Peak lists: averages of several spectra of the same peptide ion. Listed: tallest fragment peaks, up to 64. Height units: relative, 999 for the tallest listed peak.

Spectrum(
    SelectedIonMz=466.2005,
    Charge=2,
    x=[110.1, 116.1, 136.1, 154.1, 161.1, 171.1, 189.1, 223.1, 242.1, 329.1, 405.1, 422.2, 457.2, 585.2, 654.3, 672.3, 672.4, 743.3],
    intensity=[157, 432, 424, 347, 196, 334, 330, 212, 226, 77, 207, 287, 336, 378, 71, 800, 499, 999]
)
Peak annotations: 136.1 (immonium Y); 161.1 (a(2)); 171.1 (b(2)-H2O); 189.1 (b(2)); 242.1 (b(3)-H2O); 329.1 (b(4)-H2O); 405.1 (y(3)-NH3); 422.2 (y(3)); 457.2 (precursor-H2O++); 585.2 (y(4)); 654.3 (y(5)-H2O); 672.3 (y(5)); 743.3 (y(6))
Interpretation: STASYC[Carbamidomethyl]SR - 0.99
PTMs: carbamidomethylation on C6 | Elemental formula: C36H58N12O15S

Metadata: Sampled organism(s): Rattus norvegicus. Fragmentation | CID. MS2 resolution: low (0.5 m/z tolerance).